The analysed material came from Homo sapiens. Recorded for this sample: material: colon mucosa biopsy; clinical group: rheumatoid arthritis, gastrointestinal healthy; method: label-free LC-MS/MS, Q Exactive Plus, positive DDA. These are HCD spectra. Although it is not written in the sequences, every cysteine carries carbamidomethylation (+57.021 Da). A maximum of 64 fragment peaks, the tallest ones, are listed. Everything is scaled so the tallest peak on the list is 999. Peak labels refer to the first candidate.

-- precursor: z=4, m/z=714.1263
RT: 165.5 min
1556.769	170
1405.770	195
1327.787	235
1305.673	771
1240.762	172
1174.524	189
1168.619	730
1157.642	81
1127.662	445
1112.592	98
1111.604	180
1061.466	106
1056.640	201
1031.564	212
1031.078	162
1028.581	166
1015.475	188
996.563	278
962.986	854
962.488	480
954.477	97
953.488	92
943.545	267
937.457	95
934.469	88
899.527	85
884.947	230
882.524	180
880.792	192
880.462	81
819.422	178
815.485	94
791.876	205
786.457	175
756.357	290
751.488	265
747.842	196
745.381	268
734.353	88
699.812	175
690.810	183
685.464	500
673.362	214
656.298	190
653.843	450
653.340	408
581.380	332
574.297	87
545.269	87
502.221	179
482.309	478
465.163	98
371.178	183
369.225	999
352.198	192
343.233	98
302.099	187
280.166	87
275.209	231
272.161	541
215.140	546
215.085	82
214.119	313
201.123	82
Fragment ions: 369.225 (y3+ +PPR), 482.309 (y4+ +L), 581.380 (y5+ +V), 751.488 (y7+ +GL), 882.524 (y8+ +M), 996.563 (y9+ +N), 1111.604 (y10+ +D), 1168.619 (y11+ +G), 1305.673 (y12+ +H), 653.340 (y12++), 962.488 (y18++), 352.198 (y3-NH3+), 953.488 (y18-H2O++), 272.161 (int. GLT), 653.843 (y12++ 13C), 962.986 (y18++ 13C)
Shortlist:
  WGLTTRTIGVMTMVHGDNMGLVLPPR isolated at M+1 (90%)
PTMs: none | Share of listed intensity explained: 45% | Source protein: Bifunctional glutamate/proline--tRNA ligase (EPRS1, P07814) | Residues: 1273-1298 | Species: Homo sapiens | Measured neutral mass: 2852.476 Da (M+1 peak)